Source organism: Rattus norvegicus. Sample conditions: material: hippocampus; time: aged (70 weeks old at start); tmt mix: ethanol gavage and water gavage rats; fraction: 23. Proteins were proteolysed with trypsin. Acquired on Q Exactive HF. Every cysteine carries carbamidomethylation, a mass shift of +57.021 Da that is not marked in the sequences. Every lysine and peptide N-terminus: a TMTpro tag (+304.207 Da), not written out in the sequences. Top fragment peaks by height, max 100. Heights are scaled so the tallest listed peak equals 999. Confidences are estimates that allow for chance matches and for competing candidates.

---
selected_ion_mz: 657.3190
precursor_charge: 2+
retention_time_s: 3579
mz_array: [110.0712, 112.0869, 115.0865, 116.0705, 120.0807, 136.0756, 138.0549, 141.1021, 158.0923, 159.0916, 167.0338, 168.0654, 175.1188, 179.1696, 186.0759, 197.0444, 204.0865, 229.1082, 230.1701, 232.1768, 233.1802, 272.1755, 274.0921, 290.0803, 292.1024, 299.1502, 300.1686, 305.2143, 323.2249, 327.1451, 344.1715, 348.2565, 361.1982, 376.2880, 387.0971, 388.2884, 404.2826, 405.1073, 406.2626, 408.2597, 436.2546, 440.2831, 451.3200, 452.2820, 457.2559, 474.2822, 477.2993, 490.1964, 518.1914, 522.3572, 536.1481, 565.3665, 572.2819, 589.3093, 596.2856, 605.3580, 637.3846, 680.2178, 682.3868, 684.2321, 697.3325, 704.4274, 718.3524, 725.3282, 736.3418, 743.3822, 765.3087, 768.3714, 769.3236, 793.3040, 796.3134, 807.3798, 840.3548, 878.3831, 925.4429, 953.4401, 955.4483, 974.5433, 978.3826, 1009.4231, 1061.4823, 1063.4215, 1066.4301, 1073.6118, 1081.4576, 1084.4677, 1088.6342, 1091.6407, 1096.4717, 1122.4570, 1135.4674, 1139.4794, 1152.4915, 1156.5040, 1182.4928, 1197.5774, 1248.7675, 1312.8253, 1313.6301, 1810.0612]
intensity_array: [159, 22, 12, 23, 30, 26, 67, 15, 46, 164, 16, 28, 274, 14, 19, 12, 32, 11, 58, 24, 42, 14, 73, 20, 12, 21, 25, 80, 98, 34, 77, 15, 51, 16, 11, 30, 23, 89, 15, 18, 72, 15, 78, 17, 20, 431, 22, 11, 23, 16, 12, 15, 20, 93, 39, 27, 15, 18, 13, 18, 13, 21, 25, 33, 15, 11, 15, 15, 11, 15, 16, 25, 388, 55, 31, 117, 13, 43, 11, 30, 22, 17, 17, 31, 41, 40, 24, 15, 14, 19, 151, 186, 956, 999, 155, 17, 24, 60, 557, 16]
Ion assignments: 175.1188 = y1 +R | 361.1982 = y2 +W | 474.2822 = y3 +L | 589.3093 = y4 +D | 718.3524 = y5 +E | 878.3831 = y6 +C | 436.2546 = b1 +M | 596.2856 = b2 +C | 725.3282 = b3 +E | 840.3548 = b4 +D | 953.4401 = b5 +L | 158.0923 = y1-NH3 | 344.1715 = y2-NH3 | 457.2559 = y3-NH3 | 572.2819 = y4-NH3 | 408.2597 = a1 | 697.3325 = a3 | 925.4429 = a5 | 1313.6301 = precursor | 387.0971 = int(CED-H2O) | 405.1073 = int(CED) | 518.1914 = int(CEDL) | 112.0869 = R-NH3 immonium | 159.0916 = W immonium | 305.2143 = whole tag
Call: MCEDLWR
Reliability: high
Runners-up: n/a
PTMs: only the fixed ones | Chemical formula: C50[13C]7H89N13[15N]2O16S2 | Error: +0.4 ppm | Share of listed intensity explained: 39% | Cleavages seen: 6 of 6 | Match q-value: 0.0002 | Protein match: UDP-glucose 4-epimerase (Gale, P18645) | Residues: 328-334 | Measured neutral mass: 1312.623 Da | Order taken from the database: none